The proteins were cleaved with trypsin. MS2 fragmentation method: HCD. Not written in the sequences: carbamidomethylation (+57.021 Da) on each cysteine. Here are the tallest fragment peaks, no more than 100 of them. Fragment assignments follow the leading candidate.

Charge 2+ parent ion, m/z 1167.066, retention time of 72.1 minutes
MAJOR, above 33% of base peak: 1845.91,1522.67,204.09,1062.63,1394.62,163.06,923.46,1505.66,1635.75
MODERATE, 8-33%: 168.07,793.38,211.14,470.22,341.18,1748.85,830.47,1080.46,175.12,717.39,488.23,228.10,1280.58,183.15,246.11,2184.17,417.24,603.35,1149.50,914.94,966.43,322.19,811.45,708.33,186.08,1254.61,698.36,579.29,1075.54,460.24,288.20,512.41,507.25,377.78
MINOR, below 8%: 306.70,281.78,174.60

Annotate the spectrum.
175.12 y1 +R | 322.19 y2 +F | 579.29 y4 +QE | 708.33 y5 +E | 966.43 y7 +EE | 1080.46 y8 +N | 1280.58 y10 +LS | 1394.62 y11 +N | 1522.67 y12 +Q | 1635.75 y13 +I | 1748.85 y14 +L | 1845.91 y15 +P | 923.46 y15++ | 246.11 b3 +TGS | 488.23 b5 +LE | 698.36 b7 +PL | 811.45 b8 +I | 1149.50 y9-H2O | 1505.66 y12-NH3 | 914.94 y15-NH3++ | 228.10 b3-H2O | 341.18 b4-H2O | 470.22 b5-H2O | 460.24 a5 | 183.15 int PL-CO | 211.14 int PL

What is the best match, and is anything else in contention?
TGSLEPLIQNLSNEEEQEFR - 99%

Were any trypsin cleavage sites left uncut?
None.